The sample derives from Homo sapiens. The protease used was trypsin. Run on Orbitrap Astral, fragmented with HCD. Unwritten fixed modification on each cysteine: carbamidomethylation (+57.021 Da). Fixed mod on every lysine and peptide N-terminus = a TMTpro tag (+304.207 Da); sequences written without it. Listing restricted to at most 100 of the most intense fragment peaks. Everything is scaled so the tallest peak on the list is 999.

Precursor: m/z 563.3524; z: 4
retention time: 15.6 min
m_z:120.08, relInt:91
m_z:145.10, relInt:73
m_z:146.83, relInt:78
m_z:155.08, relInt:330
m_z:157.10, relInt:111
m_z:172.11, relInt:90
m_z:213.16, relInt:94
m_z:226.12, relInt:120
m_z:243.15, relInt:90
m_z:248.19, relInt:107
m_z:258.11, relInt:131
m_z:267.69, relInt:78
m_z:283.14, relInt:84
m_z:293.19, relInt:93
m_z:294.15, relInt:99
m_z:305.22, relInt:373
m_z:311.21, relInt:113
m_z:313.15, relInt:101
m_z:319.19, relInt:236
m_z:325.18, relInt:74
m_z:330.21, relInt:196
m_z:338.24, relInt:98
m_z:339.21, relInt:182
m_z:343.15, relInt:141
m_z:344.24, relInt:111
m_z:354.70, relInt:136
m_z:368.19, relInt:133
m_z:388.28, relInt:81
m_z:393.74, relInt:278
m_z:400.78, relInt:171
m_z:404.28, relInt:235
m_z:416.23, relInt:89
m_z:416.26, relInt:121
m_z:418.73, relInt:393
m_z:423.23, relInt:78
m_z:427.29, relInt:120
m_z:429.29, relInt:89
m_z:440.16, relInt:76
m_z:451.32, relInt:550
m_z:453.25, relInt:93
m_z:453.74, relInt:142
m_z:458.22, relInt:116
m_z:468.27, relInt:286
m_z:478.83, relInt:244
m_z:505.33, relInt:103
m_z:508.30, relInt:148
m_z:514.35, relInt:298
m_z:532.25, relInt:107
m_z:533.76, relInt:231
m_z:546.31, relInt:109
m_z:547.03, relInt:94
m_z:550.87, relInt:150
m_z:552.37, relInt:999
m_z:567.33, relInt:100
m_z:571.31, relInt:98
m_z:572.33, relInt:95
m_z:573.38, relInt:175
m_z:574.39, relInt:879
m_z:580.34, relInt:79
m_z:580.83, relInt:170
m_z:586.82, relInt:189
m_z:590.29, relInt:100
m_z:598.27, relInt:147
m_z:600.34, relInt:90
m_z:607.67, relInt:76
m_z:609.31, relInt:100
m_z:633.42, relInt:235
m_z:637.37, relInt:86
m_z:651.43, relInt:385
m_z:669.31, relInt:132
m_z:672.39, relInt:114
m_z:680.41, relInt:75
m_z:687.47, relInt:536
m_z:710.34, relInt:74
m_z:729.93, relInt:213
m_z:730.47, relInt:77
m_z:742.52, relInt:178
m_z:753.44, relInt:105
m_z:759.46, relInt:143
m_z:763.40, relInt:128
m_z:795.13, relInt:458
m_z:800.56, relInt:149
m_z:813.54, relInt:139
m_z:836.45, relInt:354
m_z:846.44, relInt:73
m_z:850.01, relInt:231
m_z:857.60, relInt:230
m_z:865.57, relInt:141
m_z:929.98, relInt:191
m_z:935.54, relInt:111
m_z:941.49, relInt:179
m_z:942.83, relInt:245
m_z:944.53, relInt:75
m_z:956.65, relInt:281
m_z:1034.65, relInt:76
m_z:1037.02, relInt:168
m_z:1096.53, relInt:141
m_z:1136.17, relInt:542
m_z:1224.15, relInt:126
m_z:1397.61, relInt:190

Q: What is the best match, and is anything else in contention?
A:
- VVALIGVATAADTLVTK | secure, 99%

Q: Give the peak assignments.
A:
- y2, 552.37
- b3, 574.39
- y1, 451.32
- b4, 687.47
- y3, 651.43
- b7, 956.65
- y3-H2O, 633.42
- b1, 404.28
- b5, 800.56
- y5, 865.57
- y2-H2O++, 267.69

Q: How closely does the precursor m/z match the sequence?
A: The computed m/z is 563.3537; the error is therefore -2.3 ppm.

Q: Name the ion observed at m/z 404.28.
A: m/z: 404.28 | Ion: b1 | Description: the first residue (V), charge 1+